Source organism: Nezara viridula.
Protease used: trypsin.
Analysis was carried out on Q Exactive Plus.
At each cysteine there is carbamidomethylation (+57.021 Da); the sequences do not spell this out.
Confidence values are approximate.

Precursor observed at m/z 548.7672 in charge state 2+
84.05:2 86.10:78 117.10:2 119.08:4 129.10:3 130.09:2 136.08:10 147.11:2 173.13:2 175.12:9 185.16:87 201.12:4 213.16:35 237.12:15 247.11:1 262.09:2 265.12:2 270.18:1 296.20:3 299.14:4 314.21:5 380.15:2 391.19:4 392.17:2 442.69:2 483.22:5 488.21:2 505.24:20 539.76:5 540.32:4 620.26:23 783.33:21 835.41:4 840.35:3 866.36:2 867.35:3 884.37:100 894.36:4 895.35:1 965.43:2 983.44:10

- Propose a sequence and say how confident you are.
  IVTYDNSER
ID confidence: 99%

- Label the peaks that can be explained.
  - 84.05: imm. E-H2O
- 86.10: imm. L/I
- 136.08: imm. Y
- 173.13: internal VT-CO
- 175.12: y1+
- 185.16: a2+
- 201.12: internal VT
- 213.16: b2+
- 237.12: internal TY-CO
- 247.11: internal TY-H2O
- 265.12: internal TY
- 296.20: b3-H2O+
- 314.21: b3+
- 380.15: internal TYD
- 391.19: y3+
- 392.17: y6++
- 442.69: y7++
- 483.22: y8-H2O++
- 488.21: y4-NH3+
- 505.24: y4+
- 539.76: precursor-H2O++
- 620.26: y5+
- 783.33: y6+
- 866.36: y7-H2O+
- 867.35: y7-NH3+
- 884.37: y7+
- 965.43: y8-H2O+
- 983.44: y8+

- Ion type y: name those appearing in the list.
  y1, y3, y4, y5, y6, y7 and y8.

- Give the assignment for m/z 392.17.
  The peak at m/z 392.17 is y6++: the last 6 residues (YDNSER), charge 2+.